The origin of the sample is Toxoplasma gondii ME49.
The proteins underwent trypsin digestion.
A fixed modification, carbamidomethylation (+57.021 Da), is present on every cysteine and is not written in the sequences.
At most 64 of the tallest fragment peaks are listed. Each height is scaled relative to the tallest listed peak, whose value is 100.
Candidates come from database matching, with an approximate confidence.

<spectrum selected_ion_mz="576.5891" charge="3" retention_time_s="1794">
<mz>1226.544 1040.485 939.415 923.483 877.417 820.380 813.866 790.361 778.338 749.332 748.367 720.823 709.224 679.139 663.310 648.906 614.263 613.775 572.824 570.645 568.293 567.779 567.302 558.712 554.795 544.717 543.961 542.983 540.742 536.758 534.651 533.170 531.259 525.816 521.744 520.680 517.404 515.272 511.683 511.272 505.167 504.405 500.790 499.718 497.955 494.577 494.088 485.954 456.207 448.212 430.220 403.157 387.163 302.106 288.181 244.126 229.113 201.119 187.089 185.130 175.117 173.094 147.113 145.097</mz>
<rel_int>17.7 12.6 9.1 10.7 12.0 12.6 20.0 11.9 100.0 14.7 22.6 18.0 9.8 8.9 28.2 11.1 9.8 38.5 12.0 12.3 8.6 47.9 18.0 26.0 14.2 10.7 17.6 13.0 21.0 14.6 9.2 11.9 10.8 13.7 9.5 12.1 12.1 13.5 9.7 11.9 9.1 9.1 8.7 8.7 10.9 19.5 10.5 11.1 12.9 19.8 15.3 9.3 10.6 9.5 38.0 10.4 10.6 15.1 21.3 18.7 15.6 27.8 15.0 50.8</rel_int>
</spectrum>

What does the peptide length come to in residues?
A total of 15 residues.

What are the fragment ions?
a2 145.097; b2 173.094; y1 175.117; y3-H2O 430.220; y10^2 613.775; y11^2 663.310; y12^2 720.823; y6 748.367; y13^2 778.338; y7 877.417; y8 1040.485; y10 1226.544

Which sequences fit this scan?
TADDVGEYEGDKSWR
Match confidence: high, 99%